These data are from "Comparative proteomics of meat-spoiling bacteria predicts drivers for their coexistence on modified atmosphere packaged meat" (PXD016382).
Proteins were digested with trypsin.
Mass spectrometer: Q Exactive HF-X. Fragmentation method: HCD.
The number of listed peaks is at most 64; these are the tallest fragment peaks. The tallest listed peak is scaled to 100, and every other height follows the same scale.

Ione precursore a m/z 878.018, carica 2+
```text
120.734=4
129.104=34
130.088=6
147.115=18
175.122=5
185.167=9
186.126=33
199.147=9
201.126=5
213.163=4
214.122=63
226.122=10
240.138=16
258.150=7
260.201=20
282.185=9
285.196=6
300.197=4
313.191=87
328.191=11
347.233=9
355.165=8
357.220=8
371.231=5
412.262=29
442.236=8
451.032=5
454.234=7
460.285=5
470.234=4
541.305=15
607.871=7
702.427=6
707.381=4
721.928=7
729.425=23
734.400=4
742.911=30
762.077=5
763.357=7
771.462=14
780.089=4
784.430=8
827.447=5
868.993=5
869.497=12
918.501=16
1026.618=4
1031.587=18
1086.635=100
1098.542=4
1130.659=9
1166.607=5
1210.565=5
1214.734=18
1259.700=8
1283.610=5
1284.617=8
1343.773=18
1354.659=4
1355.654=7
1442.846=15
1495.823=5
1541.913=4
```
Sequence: NVVVEKPIFPTAAELK
ID confidence: very strong
PTMs: none
Share of listed intensity explained: 68%
Cleavages seen: 9 of 15
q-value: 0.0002
Taxon: Brochothrix thermosphacta
Observed mass: 1754.021 Da
What each peak is: {"129.104": "y1-H2O", "130.088": "y1-NH3", "147.115": "y1", "186.126": "a2", "199.147": "int(VV)", "214.122": "b2", "240.138": "int(EK-H2O)", "258.150": "int(EK)", "260.201": "y2", "285.196": "a3", "313.191": "b3", "328.191": "int(VVE)", "357.220": "int(VEK)", "371.231": "y3-H2O", "412.262": "b4", "460.285": "y4", "470.234": "int(PTAAE)", "541.305": "b5", "607.871": "y11(2+)", "721.928": "y13(2+)", "729.425": "y7", "771.462": "y14(2+)", "1026.618": "b9", "1086.635": "y10", "1214.734": "y11", "1343.773": "y12", "1442.846": "y13", "1541.913": "y14"}
Another precursor seems to contribute: IGTPQEVLSEGQAVTVK, 2+, precursor 878.49. Ions: y3 347.233, y7 702.427, y9 918.501, y10 1031.587, y11 1130.659, y12 1259.700